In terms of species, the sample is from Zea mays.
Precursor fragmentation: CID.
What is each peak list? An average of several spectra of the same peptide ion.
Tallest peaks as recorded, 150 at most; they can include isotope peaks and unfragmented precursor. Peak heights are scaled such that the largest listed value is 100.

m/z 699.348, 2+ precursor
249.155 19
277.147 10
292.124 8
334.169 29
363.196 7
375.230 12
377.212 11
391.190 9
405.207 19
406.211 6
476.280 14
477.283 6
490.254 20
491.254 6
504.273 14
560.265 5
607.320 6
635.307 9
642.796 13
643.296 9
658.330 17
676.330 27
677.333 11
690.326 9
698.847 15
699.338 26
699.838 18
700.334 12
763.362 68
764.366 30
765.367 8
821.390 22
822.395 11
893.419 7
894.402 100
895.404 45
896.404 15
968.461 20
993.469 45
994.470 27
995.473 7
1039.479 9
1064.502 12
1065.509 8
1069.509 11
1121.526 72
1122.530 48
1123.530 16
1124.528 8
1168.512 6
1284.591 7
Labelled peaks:
375.230 y3
490.254 y4
676.330 y5
763.362 y6
894.402 y7
993.469 y8
1064.502 y9
1121.526 y10
1284.591 y11
642.796 y11^2+
277.147 b2
334.169 b3
405.207 b4
504.273 b5
635.307 b6
249.155 a2
377.212 a4
476.280 a5
607.320 a6
690.326 prec-18^2+
699.338 prec^2+
292.124 internal-YGA
391.190 internal-YGAV
406.211 b4 13C
477.283 a5 13C
491.254 y4 13C
643.296 y11^2+ 13C
677.333 y5 13C
699.838 prec^2+ 13C
700.334 prec^2+ 13C2
764.366 y6 13C
765.367 y6 13C2
895.404 y7 13C
896.404 y7 13C2
994.470 y8 13C
995.473 y8 13C2
1065.509 y9 13C
1122.530 y10 13C
1123.530 y10 13C2
1124.528 y10 13C3
Candidate: LYGAVMSWN[+0.9840]VTR [confident]
Mods: deamidation on N9; Formula: C63H96N16O18S; Monoisotopic mass: 1396.6809 Da; Explained intensity: 87%; Cleavages seen: 9 of 11; Residues whose order the peaks leave open: V10-R12